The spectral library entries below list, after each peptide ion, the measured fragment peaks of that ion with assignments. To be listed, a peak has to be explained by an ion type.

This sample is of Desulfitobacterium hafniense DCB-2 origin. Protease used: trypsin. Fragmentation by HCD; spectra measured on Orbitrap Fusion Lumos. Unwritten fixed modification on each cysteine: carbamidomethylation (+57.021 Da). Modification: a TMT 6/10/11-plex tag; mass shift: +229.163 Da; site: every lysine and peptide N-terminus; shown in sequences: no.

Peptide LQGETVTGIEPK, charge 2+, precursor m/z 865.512
230.17	98	tag ion
315.13	3	int. QGE
315.26	20	a(1)
343.26	32	b(1)
376.28	20	y(1)
443.32	7	a(2)
471.31	22	b(2)
473.33	100	y(2)
500.34	2	a(3)
528.34	10	b(3)
584.36	12	y(3)-H2O
602.37	9	y(3)
629.38	15	a(4)
657.38	33	b(4)
715.46	3	y(4)
730.43	10	a(5)
740.42	8	b(5)-H2O
758.43	36	b(5)
772.48	9	y(5)
829.50	9	a(6)
839.49	5	b(6)-H2O
856.51	2	p-H2O^2
857.50	18	b(6)
873.53	11	y(6)
930.55	3	a(7)
940.53	4	b(7)-H2O
958.54	15	b(7)
972.59	3	y(7)
997.55	8	b(8)-H2O
1015.56	33	b(8)
1073.64	5	y(8)
1100.65	7	a(9)
1128.65	13	b(9)
1229.69	2	a(10)
1257.69	13	b(10)
1259.71	3	y(10)
1387.76	2	y(11)
Chance of being right: 99%

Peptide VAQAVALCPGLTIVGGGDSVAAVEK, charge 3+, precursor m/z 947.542
133.04	23	Imm-C(cam)
155.08	29	int. PG
230.17	81	tag ion
268.17	20	int. PGL
301.24	13	a(1)
315.11	14	int. CPG
329.24	9	b(1)
341.22	11	int. VAAV
369.21	12	int. PGLT
376.28	68	y(1)
385.24	13	int. GLTI
428.20	10	int. LCPG
505.32	36	y(2)
528.34	30	b(3)
599.37	59	b(4)
604.39	36	y(3)
675.43	51	y(4)
698.44	74	b(5)
746.46	61	y(5)
769.48	90	b(6)
845.53	9	y(6)
882.56	100	b(7)
932.57	31	y(7)
1014.60	24	a(8)
1042.60	99	b(8)
1047.59	18	y(8)
1104.61	11	y(9)
1161.64	17	y(10)
1218.66	42	y(11)
1317.73	20	y(12)
Chance of being right: 99%